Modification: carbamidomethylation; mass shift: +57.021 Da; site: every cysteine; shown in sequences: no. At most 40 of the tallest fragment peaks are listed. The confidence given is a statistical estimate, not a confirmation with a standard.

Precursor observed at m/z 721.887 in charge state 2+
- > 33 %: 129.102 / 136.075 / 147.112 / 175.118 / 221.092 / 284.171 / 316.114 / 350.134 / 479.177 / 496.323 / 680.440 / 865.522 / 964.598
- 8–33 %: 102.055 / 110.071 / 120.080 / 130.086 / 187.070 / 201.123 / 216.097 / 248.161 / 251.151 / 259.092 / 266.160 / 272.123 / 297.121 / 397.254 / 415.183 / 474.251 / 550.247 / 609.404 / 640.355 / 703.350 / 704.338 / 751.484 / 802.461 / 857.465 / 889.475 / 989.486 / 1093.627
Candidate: YGEEVNAAIVLHK
Conf.: confident
Calculated mass: 1441.7565 Da
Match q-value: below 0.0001
Source protein: 2-hydroxyacyl-CoA lyase (AXG93_3114s1020, A0A176W849)
Location: 454-466
Taxon: Marchantia polymorpha
Neutral mass: 1441.759 Da
Order not fixed by the main ion series: none
Interpreted peaks: 102.055 = E immonium, 110.071 = H immonium, 129.102 = y1-18, 130.086 = y1-17, 136.075 = Y immonium, 147.112 = y1, 187.070 = internal GE, 221.092 = b2, 251.151 = internal LH, 259.092 = internal EE, 266.160 = y2-18, 284.171 = y2, 316.114 = internal GEE, 350.134 = b3, 397.254 = y3, 415.183 = internal GEEV, 479.177 = b4, 496.323 = y4, 609.404 = y5, 640.355 = y12(2+), 680.440 = y6, 751.484 = y7, 865.522 = y8, 964.598 = y9, 1093.627 = y10

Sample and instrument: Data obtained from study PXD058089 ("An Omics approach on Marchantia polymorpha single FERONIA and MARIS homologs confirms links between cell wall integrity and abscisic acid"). The biological source of the sample is Marchantia polymorpha. Protein digestion was performed with trypsin. Mass spectrometer: Q Exactive Plus. Fragmentation method: HCD.